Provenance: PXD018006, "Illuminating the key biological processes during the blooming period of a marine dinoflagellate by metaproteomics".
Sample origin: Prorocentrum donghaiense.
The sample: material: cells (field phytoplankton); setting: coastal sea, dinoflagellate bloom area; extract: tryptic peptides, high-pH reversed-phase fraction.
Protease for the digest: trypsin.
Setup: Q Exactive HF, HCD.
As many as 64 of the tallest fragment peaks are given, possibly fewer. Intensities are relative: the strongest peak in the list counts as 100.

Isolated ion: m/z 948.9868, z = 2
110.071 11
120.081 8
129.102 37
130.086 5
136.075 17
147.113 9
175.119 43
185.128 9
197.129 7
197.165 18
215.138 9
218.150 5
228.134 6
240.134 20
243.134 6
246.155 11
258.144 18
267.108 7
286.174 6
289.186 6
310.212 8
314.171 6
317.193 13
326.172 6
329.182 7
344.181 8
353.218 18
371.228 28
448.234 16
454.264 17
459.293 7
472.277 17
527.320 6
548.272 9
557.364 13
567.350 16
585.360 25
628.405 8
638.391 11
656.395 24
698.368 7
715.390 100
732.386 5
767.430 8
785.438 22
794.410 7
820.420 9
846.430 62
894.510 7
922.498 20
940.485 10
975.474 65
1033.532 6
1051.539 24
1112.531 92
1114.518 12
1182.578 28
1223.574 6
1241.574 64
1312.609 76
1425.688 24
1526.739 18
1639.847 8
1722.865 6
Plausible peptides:
1. KELTLAEHEMPGLMAAR, probability 0.99
Formula: C81H137N23O25S2
Share of listed intensity explained: 84%
Bonds covered: 13 of 16
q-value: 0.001
Protein match: Adenosylhomocysteinase (PCOR1329_LOCUS9639, A0ABN9Q852)
Observed mass: 1895.959 Da
Interpreted peaks: 110.07 imm H | 175.12 y1 | 185.13 int(LA) | 197.13 int(LT-H2O) | 215.14 int(LT) | 240.13 b2-H2O | 243.13 int(EL) | 246.16 y2 | 258.14 b2 | 267.11 int(EH) | 286.17 int(TLA) | 314.17 int(LAE) | 317.19 y3 | 326.17 int(ELT-H2O) | 344.18 int(ELT) | 353.22 b3-H2O | 371.23 b3 | 448.23 y4 | 454.26 b4-H2O | 472.28 b4 | 557.36 a5 | 567.35 b5-H2O | 585.36 b5 | 628.41 a6 | 638.39 b6-H2O | 656.40 b6 | 698.37 y7-NH3 | 715.39 y7 | 767.43 b7-H2O | 785.44 b7 | 820.42 y15(2+) | 846.43 y8 | 922.50 b8 | 975.47 y9 | 1033.53 b9-H2O | 1051.54 b9 | 1112.53 y10 | 1182.58 b10 | 1223.57 y11-H2O | 1241.57 y11 | 1312.61 y12 | 1425.69 y13 | 1526.74 y14 | 1722.87 b16